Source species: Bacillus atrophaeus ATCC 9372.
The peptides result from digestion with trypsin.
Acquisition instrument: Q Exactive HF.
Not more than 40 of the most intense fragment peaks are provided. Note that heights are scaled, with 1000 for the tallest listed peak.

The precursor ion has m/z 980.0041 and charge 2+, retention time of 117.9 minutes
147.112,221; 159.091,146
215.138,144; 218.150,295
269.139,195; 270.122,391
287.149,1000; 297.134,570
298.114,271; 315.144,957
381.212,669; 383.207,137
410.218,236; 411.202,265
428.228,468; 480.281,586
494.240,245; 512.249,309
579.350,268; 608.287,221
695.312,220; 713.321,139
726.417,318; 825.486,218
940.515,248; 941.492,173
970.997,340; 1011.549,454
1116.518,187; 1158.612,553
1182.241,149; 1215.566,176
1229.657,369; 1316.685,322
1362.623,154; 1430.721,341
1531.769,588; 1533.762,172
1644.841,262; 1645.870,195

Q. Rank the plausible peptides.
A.
1. QWITNSAFADVFVVYAK	secure, 99%

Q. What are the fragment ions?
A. y1 at 147.112, imm(W) at 159.091, IT internal at 215.138, y2 at 218.150, a2 at 287.149, b2-H2O at 297.134, b2-NH3 at 298.114, b2 at 315.144, y3 at 381.212, b3-H2O at 410.218, b3-NH3 at 411.202, b3 at 428.228, y4 at 480.281, b4-NH3 at 512.249, y5 at 579.350, b6-NH3 at 713.321, y6 at 726.417, y7 at 825.486, y8 at 940.515, precursor-H2O^2+ at 970.997, y9 at 1011.549, b10-H2O at 1116.518, y10 at 1158.612, b11-H2O at 1215.566, y11 at 1229.657, y12 at 1316.685, y13 at 1430.721, y14 at 1531.769

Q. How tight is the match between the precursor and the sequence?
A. Expected m/z 980.0042; deviation -0.1 ppm.

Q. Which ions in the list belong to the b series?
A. b2 and b3.